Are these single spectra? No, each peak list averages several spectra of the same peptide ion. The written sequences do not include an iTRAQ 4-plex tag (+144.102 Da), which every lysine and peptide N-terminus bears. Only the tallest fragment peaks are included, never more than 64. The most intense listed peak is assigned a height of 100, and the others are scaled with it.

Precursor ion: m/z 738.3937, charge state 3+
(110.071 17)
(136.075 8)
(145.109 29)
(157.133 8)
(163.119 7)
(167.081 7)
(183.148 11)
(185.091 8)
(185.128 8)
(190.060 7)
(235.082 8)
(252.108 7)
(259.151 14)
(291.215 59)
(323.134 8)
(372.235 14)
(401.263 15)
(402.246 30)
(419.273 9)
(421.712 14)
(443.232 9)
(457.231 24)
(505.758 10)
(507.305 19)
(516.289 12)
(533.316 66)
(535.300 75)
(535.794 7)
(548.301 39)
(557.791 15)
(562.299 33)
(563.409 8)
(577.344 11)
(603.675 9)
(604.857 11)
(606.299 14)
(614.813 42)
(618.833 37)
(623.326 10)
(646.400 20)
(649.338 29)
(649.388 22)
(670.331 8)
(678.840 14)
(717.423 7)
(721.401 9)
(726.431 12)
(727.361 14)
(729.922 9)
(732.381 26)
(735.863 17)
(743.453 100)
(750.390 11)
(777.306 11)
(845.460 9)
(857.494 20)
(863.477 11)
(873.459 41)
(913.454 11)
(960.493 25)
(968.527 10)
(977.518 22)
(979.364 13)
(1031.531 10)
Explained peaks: y1 (291.215); y2 (419.273); y3 (533.316); y4 (646.400); y5 (743.453); y6 (857.494); y9(2+) (618.833); b1 (259.151); b2 (372.235); b3 (535.300); b4 (649.338); b5 (750.390); b6 (863.477); b7 (977.518); b8(2+) (557.791); b9(2+) (614.813); b10(2+) (678.840); b11(2+) (735.863); y2-H2O (401.263); y2-NH3 (402.246); y3-NH3 (516.289); y5-NH3 (726.431); y7-NH3 (968.527); b6-H2O (845.460); b7-NH3 (960.493); b9-NH3(2+) (606.299); b10-NH3(2+) (670.331); a3 (507.305); internal NH (252.108); internal NTLN (443.232); imm H (110.071); imm Y (136.075); tag ion (145.109)
Proposed peptide: NLYNTLNHNQNPLNQK
Confidence: high
Alternative assignments: none
Mods: only the fixed ones; Molecular formula: C90[13C]6H153N29[15N]2O29; Intensity explained: 66%

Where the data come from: Taxonomy: Plasmodium falciparum. Fragmentation technique: HCD.